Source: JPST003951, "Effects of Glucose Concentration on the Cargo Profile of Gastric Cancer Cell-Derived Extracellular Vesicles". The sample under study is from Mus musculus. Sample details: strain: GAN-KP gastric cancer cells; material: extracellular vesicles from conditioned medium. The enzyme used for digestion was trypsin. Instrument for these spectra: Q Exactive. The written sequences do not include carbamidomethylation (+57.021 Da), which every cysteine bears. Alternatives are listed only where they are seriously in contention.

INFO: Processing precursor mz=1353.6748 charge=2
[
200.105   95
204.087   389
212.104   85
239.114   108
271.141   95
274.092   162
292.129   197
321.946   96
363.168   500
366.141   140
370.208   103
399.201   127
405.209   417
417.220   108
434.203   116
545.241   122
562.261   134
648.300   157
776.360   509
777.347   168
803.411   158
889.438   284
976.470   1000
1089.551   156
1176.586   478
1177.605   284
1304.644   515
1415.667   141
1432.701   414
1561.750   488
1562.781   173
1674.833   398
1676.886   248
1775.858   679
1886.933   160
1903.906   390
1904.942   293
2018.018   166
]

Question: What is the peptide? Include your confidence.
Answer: YQAAQQLQTLEQQSISLQQDTER (99%)

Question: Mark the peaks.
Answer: 976.470: y8; 1304.644: y11; 776.360: y6; 363.168: b3; 1561.750: y13; 1176.586: y10; 405.209: y3; 1432.701: y12; 1674.833: y14; 889.438: y7; 292.129: b2; 803.411: b7; 648.300: y5; 1089.551: y9; 1415.667: y12-NH3; 562.261: b5; 399.201: int(QAAQ); 545.241: b5-NH3; 434.203: b4; 370.208: int(QQL); 200.105: int(QA); 271.141: int(QAA)